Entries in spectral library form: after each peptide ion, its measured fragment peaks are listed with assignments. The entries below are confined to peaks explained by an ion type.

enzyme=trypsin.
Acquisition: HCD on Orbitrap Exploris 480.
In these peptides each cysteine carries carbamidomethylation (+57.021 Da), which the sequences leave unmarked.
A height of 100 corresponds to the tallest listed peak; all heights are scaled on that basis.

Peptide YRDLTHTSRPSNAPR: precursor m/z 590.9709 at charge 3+
mz[110.071] = 28 <immonium H>
mz[112.087] = 9 <immonium R-NH3>
mz[136.076] = 23 <immonium Y>
mz[175.119] = 20 <y1>
mz[255.145] = 19 <y2-NH3>
mz[303.145] = 16 <b2-NH3>
mz[393.698] = 9 <b6++>
mz[435.196] = 11 <b3>
mz[444.222] = 9 <b7++>
mz[493.262] = 8 <y9++>
mz[557.276] = 9 <b9-NH3++>
mz[561.792] = 11 <y10++>
mz[565.788] = 22 <b9++>
mz[584.968] = 28 <prec-H2O+++>
mz[585.297] = 100 <prec-NH3+++>
mz[612.315] = 13 <y11++>
mz[641.336] = 56 <y6>
mz[649.329] = 11 <b5>
mz[668.857] = 24 <y12++>
mz[714.853] = 14 <b12++>
mz[717.859] = 9 <y13-NH3++>
mz[726.371] = 46 <y13++>
mz[750.371] = 20 <b13++>
mz[795.908] = 8 <y14-NH3++>
mz[796.410] = 9 <y14-NH3++ 13C>
mz[867.443] = 14 <y8-NH3>
mz[968.489] = 10 <y9-NH3>
Confidence in the match: 0.99

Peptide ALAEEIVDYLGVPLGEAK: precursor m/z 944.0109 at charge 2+
mz[157.133] = 15 <a2>
mz[185.128] = 17 <b2>
mz[201.087] = 13 <int AE>
mz[218.150] = 6 <y2>
mz[256.166] = 9 <b3>
mz[259.093] = 7 <int EE>
mz[314.171] = 6 <int LAE>
mz[330.130] = 17 <int AEE>
mz[385.208] = 8 <b4>
mz[397.208] = 11 <int PLGE>
mz[404.214] = 12 <y4>
mz[443.213] = 11 <int LAEE>
mz[468.245] = 7 <int PLGEA>
mz[486.255] = 7 <a5>
mz[514.250] = 19 <b5>
mz[596.340] = 6 <y6-H2O>
mz[614.350] = 100 <y6>
mz[627.334] = 8 <b6>
mz[713.419] = 8 <y7>
mz[770.440] = 29 <y8>
mz[883.524] = 14 <y9>
mz[1046.587] = 10 <y10>
mz[1161.615] = 18 <y11>
mz[1260.683] = 18 <y12>
Confidence in the match: 0.99

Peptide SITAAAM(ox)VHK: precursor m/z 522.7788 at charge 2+
mz[110.071] = 21 <immonium H>
mz[129.102] = 18 <y1-H2O>
mz[130.086] = 13 <y1-NH3>
mz[145.097] = 11 <int TA-CO>
mz[147.113] = 21 <y1>
mz[173.092] = 9 <int TA>
mz[173.128] = 100 <a2>
mz[201.123] = 26 <b2>
mz[266.162] = 5 <y2-H2O>
mz[284.172] = 10 <y2>
mz[302.171] = 6 <b3>
mz[336.678] = 4 <y6++>
mz[355.197] = 4 <b4-H2O>
mz[383.241] = 5 <y3>
mz[422.721] = 6 <y8++>
mz[530.276] = 4 <y4>
mz[537.311] = 7 <y5-CH4SO>
mz[601.313] = 11 <y5>
mz[608.353] = 9 <y6-CH4SO>
mz[672.350] = 22 <y6>
mz[679.388] = 10 <y7-CH4SO>
mz[743.386] = 15 <y7>
mz[780.435] = 26 <y8-CH4SO>
mz[844.433] = 33 <y8>
Confidence in the match: 0.99